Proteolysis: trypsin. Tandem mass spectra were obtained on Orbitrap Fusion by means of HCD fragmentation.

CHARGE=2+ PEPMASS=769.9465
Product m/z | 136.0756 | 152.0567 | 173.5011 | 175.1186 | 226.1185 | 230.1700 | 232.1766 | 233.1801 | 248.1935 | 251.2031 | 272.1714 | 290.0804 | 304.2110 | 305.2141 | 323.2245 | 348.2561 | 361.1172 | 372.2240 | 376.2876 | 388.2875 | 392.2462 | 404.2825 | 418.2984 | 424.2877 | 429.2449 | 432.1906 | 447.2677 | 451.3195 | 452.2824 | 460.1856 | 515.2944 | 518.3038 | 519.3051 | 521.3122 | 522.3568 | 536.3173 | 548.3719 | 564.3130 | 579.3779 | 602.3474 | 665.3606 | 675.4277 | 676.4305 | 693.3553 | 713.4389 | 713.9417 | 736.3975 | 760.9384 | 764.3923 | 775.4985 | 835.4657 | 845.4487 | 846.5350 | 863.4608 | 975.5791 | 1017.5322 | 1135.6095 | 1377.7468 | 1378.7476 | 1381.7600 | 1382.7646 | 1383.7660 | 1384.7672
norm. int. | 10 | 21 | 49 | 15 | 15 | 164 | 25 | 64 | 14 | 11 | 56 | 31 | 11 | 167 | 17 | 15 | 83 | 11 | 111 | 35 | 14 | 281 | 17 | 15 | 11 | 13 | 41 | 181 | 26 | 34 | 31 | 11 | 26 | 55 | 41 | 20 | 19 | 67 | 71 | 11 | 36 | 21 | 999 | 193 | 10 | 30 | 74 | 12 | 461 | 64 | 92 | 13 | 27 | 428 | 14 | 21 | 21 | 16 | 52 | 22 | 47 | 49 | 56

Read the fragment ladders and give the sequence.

The precursor appears at m/z 769.9465 with charge 2+; its neutral mass is 1537.878 Da.

Reading from the C-terminal end, the y series starts at water plus a proton (19.018):
y1 451.3195: +432.3017 = K(+304.21)
y2 522.3568: +71.0373 = A
y3 579.3779: +57.0211 = G
y4 676.4305: +97.0526 = P
y5 775.4985: +99.0680 = V
y6 846.5350: +71.0365 = A
y7 975.5791: +129.0441 = E
y8 1135.6095: +160.0304 = C(+57.02)
The gap from the last y ion to the whole peptide (MH+) is 403.28, which corresponds to V with the terminal +304.21

b series, reading in from the N-terminus, initial value a proton (1.007):
b1 404.2825: +403.2752 = V with the terminal +304.21
b2 564.3130: +160.0305 = C(+57.02)
b3 693.3553: +129.0423 = E
b4 764.3923: +71.0370 = A
b5 863.4608: +99.0685 = V
b7 1017.5322: +154.0714 = a gap consistent with G + P
Delta mass, final b ion to full peptide (MH+ minus water): 503.34 = a gap consistent with A + K(+304.21)

The matched sequence, [+304.2071]-VC[+57.0215]EAVPGAK[+304.2071], has a theoretical mass of 1537.878 Da.

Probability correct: 0.99
Peak identities: int PGA at 226.12 | int C[+57.0215]E at 290.08 | intact tag at 305.21 | int C[+57.0215]EA at 361.12 | a1 at 376.29 | b1 at 404.28 | y1 at 451.32 | int C[+57.0215]EAV at 460.19 | y2 at 522.36 | a2 at 536.32 | b2 at 564.31 | y3 at 579.38 | a3 at 665.36 | y4 at 676.43 | b3 at 693.36 | a4 at 736.40 | parent-H2O++ at 760.94 | b4 at 764.39 | y5 at 775.50 | a5 at 835.47 | b5-H2O at 845.45 | y6 at 846.54 | b5 at 863.46 | y7 at 975.58 | b7 at 1017.53 | y8 at 1135.61